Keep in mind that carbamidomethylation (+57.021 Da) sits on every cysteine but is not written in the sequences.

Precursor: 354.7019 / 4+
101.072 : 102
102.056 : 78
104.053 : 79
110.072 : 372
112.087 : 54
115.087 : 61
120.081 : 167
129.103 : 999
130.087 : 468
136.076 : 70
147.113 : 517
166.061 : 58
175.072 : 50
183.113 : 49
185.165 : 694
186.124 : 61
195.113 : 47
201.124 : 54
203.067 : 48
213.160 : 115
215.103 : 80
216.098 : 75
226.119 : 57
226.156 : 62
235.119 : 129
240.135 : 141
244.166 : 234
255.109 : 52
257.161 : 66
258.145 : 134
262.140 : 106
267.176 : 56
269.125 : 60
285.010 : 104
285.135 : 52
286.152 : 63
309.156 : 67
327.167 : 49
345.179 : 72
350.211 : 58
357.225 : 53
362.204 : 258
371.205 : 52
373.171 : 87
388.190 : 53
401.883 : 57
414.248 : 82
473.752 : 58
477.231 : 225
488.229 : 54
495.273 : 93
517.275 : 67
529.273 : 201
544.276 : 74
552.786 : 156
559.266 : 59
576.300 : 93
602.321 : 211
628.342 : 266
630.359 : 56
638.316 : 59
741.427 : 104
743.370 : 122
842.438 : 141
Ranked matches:
- VLVDREKVDSQK	very high
Elemental formula: C60H106N18O21
Theoretical neutral mass: 1414.7780 Da
Explained intensity: 56%
Bond coverage: 7 of 11
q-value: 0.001
Protein: Leucine-rich PPR motif-containing protein, mitochondrial (Lrpprc, Q6PB66)
Protein's organism: Mus musculus
Observed mass: 1414.778 Da
Order not shown by the fragments: V1-L2, R5-K7, S10-Q11
Marked peaks:
101.072 : 102 "immonium Q"
102.056 : 78 "immonium E"
104.053 : 79 "none"
110.072 : 372 "none"
112.087 : 54 "immonium R-NH3"
115.087 : 61 "none"
120.081 : 167 "none"
129.103 : 999 "y1-H2O"
130.087 : 468 "y1-NH3"
136.076 : 70 "none"
147.113 : 517 "y1"
166.061 : 58 "none"
175.072 : 50 "none"
183.113 : 49 "none"
185.165 : 694 "a2"
186.124 : 61 "none"
195.113 : 47 "none"
201.124 : 54 "none"
203.067 : 48 "none"
213.160 : 115 "b2"
215.103 : 80 "none"
216.098 : 75 "none"
226.119 : 57 "none"
226.156 : 62 "none"
235.119 : 129 "none"
240.135 : 141 "none"
244.166 : 234 "none"
255.109 : 52 "none"
257.161 : 66 "y2-H2O"
258.145 : 134 "y2-NH3"
262.140 : 106 "none"
267.176 : 56 "none"
269.125 : 60 "none"
285.010 : 104 "none"
285.135 : 52 "none"
286.152 : 63 "none"
309.156 : 67 "none"
327.167 : 49 "none"
345.179 : 72 "y3-NH3"
350.211 : 58 "none"
357.225 : 53 "none"
362.204 : 258 "y3"
371.205 : 52 "internal VDR"
373.171 : 87 "none"
388.190 : 53 "none"
401.883 : 57 "y10+++"
414.248 : 82 "internal REK"
473.752 : 58 "none"
477.231 : 225 "y4"
488.229 : 54 "none"
495.273 : 93 "y8++"
517.275 : 67 "none"
529.273 : 201 "internal DREK"
544.276 : 74 "y9-NH3++"
552.786 : 156 "y9++"
559.266 : 59 "none"
576.300 : 93 "y5"
602.321 : 211 "y10++"
628.342 : 266 "none"
630.359 : 56 "none"
638.316 : 59 "none"
741.427 : 104 "none"
743.370 : 122 "none"
842.438 : 141 "none"

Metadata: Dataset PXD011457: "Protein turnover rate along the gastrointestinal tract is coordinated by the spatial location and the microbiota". This one is from Mus musculus. The study measures protein turnover and expression of intestinal epithelial cell proteins in mice by in vivo stable isotope labelling over time. Five intestinal segments are compared, and germ-free mice are compared with conventionally raised mice. The sample: fraction: SAX fraction pH 11. The proteins were cleaved with trypsin. Fragmented by HCD.